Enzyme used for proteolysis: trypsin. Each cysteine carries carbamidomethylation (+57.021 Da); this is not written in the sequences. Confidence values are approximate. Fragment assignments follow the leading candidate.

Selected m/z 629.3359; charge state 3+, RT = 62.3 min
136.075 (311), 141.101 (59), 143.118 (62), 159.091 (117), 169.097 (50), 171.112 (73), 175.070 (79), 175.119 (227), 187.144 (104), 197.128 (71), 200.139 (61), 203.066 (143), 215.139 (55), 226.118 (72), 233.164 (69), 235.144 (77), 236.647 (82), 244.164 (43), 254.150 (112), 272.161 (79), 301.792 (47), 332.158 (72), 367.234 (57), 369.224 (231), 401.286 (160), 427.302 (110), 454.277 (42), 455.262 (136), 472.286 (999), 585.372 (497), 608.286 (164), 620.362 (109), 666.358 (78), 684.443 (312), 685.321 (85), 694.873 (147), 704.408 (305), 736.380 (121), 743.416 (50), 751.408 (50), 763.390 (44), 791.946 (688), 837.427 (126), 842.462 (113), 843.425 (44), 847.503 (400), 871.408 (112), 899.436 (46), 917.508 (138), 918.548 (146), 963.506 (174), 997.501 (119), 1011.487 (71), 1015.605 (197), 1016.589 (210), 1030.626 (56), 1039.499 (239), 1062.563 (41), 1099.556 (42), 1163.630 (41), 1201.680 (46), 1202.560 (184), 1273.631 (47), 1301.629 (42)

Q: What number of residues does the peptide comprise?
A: 16 residues in total.

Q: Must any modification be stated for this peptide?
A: No modification to report.

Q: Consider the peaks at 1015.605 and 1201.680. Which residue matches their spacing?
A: The spacing of 186.075 matches tryptophan (W), whose residue mass is 186.079.

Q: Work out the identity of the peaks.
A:
ion	m/z
Y immonium	136.075
internal PA-CO	141.101
W immonium	159.091
internal PA	169.097
a2	175.070
y1	175.119
b2	203.066
internal PQ	226.118
y4(2+)	236.647
internal PAY	332.158
y4-H2O	454.277
y4-NH3	455.262
y4	472.286
y5	585.372
y6	684.443
b6	685.321
y12(2+)	743.416
y13(2+)	791.946
y14(2+)	842.462
y7	847.503
b7	871.408
y8	918.548
y9	1015.605
b9	1039.499
y10	1201.680
b10	1202.560
a11	1273.631
b11	1301.629

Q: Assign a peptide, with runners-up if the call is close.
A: SDTPQRWPAYVLPSIR - very strong

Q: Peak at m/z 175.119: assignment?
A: m/z 175.119 is assigned as y1, that is, the last residue (R), charge 1+.

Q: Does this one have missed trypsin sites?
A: Cleavage did not occur after R6; the total is 1.

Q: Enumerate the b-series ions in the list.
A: b2, b6, b7, b9, b10 and b11.